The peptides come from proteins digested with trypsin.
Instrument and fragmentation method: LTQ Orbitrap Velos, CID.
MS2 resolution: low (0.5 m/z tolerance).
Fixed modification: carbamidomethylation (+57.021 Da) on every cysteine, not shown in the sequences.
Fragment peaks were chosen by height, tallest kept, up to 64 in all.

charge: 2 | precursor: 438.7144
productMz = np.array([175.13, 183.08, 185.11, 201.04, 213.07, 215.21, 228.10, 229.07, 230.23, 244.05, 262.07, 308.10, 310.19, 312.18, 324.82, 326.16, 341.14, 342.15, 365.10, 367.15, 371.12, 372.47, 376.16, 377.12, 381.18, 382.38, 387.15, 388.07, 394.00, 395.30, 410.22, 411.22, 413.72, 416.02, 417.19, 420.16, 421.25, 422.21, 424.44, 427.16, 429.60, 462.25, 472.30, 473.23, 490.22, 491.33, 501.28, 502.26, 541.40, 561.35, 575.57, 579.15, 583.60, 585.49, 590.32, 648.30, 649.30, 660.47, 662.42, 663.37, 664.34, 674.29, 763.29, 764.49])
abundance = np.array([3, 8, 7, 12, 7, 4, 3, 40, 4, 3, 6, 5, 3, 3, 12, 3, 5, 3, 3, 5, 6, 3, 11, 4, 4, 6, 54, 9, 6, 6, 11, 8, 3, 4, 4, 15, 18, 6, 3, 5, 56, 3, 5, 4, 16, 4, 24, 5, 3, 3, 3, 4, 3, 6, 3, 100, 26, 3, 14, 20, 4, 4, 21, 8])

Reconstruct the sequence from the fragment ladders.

Precursor: m/z 438.7144; charge: 2+; neutral mass: 875.414 Da.

The y series is read from the C-terminus and starts from water plus a proton (19.018):
y1 175.13: +156.11 = R
y3 387.15: +212.02 = tentatively D + P, or L/I + V, order unknown
y4 501.28: +114.13 = N
y5 648.30: +147.02 = F
y6 763.29: +114.99 = D
The whole peptide (MH+) lies 113.13 above the last y ion, matching L/I

b ions in order from the N-terminus, measured from a proton (1.007):
b2 229.07: +228.06 = tentatively D + L/I, or E + V, or M + P, or N + N, order unknown
b3 376.16: +147.09 = F
b4 490.22: +114.06 = N
Last b ion to whole peptide (MH+, less water): 368.19 = a gap of unknown composition

These singly charged ions give only part of the sequence: LDFN<gap 212.02>R. L is written for L/I.

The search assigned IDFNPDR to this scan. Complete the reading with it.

212.02 = PD (calculated 212.080)
Whole peptide: calculated 875.414 Da, measured 875.414.

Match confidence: 95%
Interpreted peaks:
m/z 175.13: y1
m/z 201.04: a2
m/z 229.07: b2
m/z 324.82: y5^2
m/z 376.16: b3
m/z 387.15: y3
m/z 388.07: y3 isotope
m/z 429.60: precursor-H2O^2
m/z 462.25: a4
m/z 490.22: b4
m/z 491.33: b4 isotope
m/z 501.28: y4
m/z 502.26: y4 isotope
m/z 648.30: y5
m/z 649.30: y5 isotope
m/z 674.29: a6
m/z 763.29: y6
m/z 764.49: y6 isotope